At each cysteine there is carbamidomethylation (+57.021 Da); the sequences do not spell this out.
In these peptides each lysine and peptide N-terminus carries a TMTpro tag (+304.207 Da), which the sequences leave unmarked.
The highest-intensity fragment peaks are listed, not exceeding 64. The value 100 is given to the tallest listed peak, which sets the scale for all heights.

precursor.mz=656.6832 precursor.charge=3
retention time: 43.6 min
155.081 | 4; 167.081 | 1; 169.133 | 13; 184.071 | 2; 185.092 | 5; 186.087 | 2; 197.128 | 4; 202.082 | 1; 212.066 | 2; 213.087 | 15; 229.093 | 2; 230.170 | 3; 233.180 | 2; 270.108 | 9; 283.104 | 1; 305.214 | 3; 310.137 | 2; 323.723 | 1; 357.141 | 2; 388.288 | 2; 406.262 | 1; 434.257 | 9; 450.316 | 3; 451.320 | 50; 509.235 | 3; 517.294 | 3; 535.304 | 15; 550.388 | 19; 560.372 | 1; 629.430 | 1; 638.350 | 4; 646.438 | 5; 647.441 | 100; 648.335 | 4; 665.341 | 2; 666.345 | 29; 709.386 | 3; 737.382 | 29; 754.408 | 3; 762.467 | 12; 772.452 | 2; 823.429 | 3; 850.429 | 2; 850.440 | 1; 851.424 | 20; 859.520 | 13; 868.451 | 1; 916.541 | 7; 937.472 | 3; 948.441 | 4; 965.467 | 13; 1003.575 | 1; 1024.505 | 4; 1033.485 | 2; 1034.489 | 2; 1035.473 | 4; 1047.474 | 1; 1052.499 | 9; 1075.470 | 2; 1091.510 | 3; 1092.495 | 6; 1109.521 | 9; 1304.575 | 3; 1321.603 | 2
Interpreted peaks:
647.441,y3
451.320,y1
666.345,b3
737.382,b4
851.424,b5
550.388,y2
535.304,b2
213.087,internal PD
169.133,internal PV-CO
859.520,y5
965.467,b6
762.467,y4
1052.499,b7
434.257,b1
1109.521,b8
270.108,internal GPD
916.541,y6
1092.495,b8-NH3
185.092,internal PD-CO
1035.473,b7-NH3
197.128,internal PV
948.441,b6-NH3
638.350,a3
648.335,b3-H2O
155.081,internal GP
1024.505,a7
709.386,a4
305.214,tag ion
1304.575,b10-NH3
517.294,b2-H2O
823.429,a5
1091.510,b8-H2O
937.472,a6
1321.603,b10
1034.489,b7-H2O
186.087,internal AN
184.071,internal NS-H2O
229.093,internal NN
357.141,internal SGPD
310.137,internal PDP
1003.575,y7
202.082,internal NS
406.262,a1
629.430,y3-H2O
Sequence: ETMANNSGPDPVK
ID confidence: almost certain, 99%
Alternatives: none close
Mods: only the fixed ones; Calculated monoisotopic mass: 1967.0279 Da; Precursor error: -0.1 ppm; Intensity explained: 92%; Bonds covered: 12 of 12; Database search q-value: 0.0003; Source protein: MAP7 domain-containing protein 1 (Map7d1, A0A8I5ZM56); Species: Rattus norvegicus; Residues whose order the peaks leave open: none

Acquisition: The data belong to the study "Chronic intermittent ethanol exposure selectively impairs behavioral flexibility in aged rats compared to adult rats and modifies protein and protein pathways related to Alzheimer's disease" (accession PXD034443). This one is from Rattus norvegicus. Conditions of this sample: material: hippocampus; time: young adult (8 weeks old at start); tmt mix: ethanol gavage and water gavage rats; fraction: 18. Peptides were produced with trypsin as the protease. MS/MS acquired on Q Exactive HF.